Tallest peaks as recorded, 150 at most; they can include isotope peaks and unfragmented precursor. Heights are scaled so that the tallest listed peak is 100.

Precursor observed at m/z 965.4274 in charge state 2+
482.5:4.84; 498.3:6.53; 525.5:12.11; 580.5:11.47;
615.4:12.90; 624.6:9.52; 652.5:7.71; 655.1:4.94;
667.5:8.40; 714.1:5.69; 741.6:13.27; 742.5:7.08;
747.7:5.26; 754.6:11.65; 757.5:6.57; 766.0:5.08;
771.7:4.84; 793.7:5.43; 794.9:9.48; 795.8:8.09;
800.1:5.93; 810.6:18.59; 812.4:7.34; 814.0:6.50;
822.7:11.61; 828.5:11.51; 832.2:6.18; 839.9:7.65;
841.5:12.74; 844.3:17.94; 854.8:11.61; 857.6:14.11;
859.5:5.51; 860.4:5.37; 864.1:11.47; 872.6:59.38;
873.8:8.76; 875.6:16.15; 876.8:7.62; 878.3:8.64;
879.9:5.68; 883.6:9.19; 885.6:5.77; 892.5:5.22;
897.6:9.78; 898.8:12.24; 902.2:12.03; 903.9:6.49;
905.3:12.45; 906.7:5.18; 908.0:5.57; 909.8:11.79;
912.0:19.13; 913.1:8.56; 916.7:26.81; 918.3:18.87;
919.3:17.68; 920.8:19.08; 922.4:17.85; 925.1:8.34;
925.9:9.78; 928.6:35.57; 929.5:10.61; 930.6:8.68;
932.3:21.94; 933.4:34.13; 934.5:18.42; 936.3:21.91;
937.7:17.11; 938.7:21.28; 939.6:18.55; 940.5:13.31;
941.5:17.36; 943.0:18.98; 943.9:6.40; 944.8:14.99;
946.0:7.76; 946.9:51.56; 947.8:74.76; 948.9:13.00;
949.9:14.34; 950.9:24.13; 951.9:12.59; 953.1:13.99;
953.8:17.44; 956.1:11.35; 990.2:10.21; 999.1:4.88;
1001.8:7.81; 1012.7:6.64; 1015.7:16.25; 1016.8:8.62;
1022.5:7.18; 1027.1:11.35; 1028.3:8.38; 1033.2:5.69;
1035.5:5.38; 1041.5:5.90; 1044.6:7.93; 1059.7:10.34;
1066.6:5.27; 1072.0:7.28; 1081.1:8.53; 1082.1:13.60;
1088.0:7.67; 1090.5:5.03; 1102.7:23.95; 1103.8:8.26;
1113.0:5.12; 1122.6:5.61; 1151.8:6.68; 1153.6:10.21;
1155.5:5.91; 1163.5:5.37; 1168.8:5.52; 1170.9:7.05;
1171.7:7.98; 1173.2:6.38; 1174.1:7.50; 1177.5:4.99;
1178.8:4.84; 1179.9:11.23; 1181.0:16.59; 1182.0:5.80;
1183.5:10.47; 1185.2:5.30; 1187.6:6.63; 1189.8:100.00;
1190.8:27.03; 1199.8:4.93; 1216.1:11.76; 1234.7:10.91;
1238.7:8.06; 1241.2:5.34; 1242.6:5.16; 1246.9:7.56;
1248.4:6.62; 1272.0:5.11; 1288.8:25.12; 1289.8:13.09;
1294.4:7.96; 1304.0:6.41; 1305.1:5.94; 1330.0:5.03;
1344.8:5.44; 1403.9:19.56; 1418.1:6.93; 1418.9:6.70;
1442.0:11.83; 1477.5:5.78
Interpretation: VSGPWDVSSSSSSSSGSSSR
Confidence: secure
Modifications: none | Elemental formula: C76H120N24O35 | Theoretical neutral mass: 1928.8348 Da | Error: +2.8 ppm | Explained intensity: 26% | From protein: ATP phosphoribosyltransferase (SELMODRAFT_173388, D8RQF7) | Species: Selaginella moellendorffii | Observed mass: 1928.840 Da
Peaks accounted for: y(6) at 580.5; y(7) +S at 667.5; y(8) +S at 754.6; y(9) +S at 841.5; y(10) +S at 928.6; y(11) +S at 1015.7; y(12) +S at 1102.7; y(13) +S at 1189.8; y(14) +V at 1288.8; y(15) +D at 1403.9; y(17)²⁺ +PW at 844.3; y(18)²⁺ +G at 872.6; b(7) at 741.6; y(13)-H2O at 1171.7; b(6)-H2O at 624.6; b(8)-H2O at 810.6; b(9)-H2O at 897.6; b(7) iso1 at 742.5; y(10) iso1 at 929.5; y(11) iso1 at 1016.8; y(12) iso1 at 1103.8; y(13) iso1 at 1190.8; y(14) iso1 at 1289.8

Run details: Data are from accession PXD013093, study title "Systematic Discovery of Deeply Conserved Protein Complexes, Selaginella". Taxonomy: Selaginella moellendorffii. Recorded for this sample: run type: fraction series; material: green tissue; extract: native protein extract, size exclusion chromatography; fraction: SEC fraction 20. Enzyme: trypsin. Data were collected on Orbitrap Fusion Lumos. MS2 resolution: low (0.5 m/z tolerance).